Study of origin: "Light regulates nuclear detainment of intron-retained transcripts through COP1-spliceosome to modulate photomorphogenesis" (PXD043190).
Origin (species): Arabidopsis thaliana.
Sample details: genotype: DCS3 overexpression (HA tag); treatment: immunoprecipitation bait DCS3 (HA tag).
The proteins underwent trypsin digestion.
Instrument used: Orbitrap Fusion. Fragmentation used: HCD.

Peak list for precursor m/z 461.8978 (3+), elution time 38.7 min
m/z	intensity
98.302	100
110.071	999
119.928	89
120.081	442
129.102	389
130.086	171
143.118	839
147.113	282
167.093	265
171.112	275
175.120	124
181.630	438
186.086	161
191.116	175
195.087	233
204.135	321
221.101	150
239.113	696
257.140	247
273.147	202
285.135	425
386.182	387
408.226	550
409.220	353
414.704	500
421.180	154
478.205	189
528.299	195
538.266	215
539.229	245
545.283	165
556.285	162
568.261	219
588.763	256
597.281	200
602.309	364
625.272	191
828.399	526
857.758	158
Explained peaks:
ion	m/z
y1 +K	147.113
y2 +G	204.135
y4 +GF	408.226
y5 +H	545.283
y5^2+	273.147
y6 +G	602.309
y8 +PE	828.399
y8^2+	414.704
b2 +GL	171.112
b4 +TH	409.220
b5 +F	556.285
y1-H2O	129.102
y1-NH3	130.086
a2	143.118
internal-GH-CO	167.093
internal-GH	195.087
internal-TH-H2O	221.101
internal-TH	239.113
internal-HF-CO	257.140
internal-HF	285.135
internal-THF	386.182
internal-PEGH	421.180
internal-PEGHG	478.205
internal-PEGHGF	625.272
immonium H	110.071
immonium F	120.081
Suggested sequence: GLTHFPEGHGFGK
Estimated probability: 99%
Molecular formula: C64H90N18O17
Precursor error: -1.1 ppm
Explained intensity: 79%
Bond coverage: 8 of 12
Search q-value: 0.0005
Observed mass: 1382.672 Da
Order not shown by the fragments: G1-L2, T3-H4, P6-E7, G10-F11